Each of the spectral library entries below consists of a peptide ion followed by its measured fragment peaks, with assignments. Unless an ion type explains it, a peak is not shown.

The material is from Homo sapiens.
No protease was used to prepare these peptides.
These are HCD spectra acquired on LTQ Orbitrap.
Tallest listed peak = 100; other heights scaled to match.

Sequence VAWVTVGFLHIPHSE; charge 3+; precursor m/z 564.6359
110.071 34 immonium H
120.080 43 immonium F
143.117 41 a2
159.091 100 immonium W
171.112 25 b2
173.128 36 int(VT-CO)
201.123 25 int(VT)
235.092 15 y2
235.118 22 int(PH)
258.122 24 int(AW)
258.159 41 int(WV-CO)
286.154 14 int(WV)
357.191 12 b3
451.191 17 y4-H2O
455.238 14 int(GFLH)
469.202 62 y4
518.761 21 y9²⁺
618.819 17 y11²⁺
619.324 19 y11²⁺+i
719.346 14 y6
832.433 13 y7
1036.521 25 y9
Probability: 99%

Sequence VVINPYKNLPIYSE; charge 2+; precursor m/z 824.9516
136.075 100 immonium Y
148.060 26 y1
171.149 67 a2
183.149 38 int(LP-CO)
199.143 84 b2
200.139 13 int(IN-CO)
211.143 36 int(LP)
217.081 15 y2-H2O
223.107 34 int(YS-CO)
228.133 28 int(IN)
235.091 83 y2
251.102 41 int(YS)
261.122 11 int(PY)
312.226 21 b3
374.206 22 int(PIY)
380.144 15 y3-H2O
389.216 24 int(PYK)
398.154 28 y3
426.268 14 b4
503.258 16 int(NPYK)
608.290 34 y5
616.344 42 int(PYKNL)
928.522 29 b8
1024.584 12 b9-NH3
1041.605 46 b9
1223.625 24 y10
1251.746 17 b11
Probability: 99%

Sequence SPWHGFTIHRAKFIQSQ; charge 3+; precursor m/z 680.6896
110.071 100 immonium H
120.080 42 immonium F
130.049 43 y1-NH3
147.076 68 y1
157.097 55 a2
159.091 98 immonium W
185.091 49 b2
195.087 34 int(HG)
216.097 19 y2-H2O
217.081 34 y2-NH3
234.107 78 y2
284.138 17 int(PW)
324.144 35 int(WH)
344.156 19 y3-H2O
371.170 23 b3
480.235 21 a4
508.229 22 b4
709.876 18 b12²⁺
710.377 23 b12²⁺+i
766.919 40 y13²⁺
774.404 27 b13-H2O²⁺
783.410 29 b13²⁺
826.448 15 y14-H2O²⁺
826.941 21 y14-NH3²⁺
835.448 49 y14²⁺
839.948 18 b14²⁺
903.978 18 b15²⁺
928.484 18 y15²⁺
Probability: 99%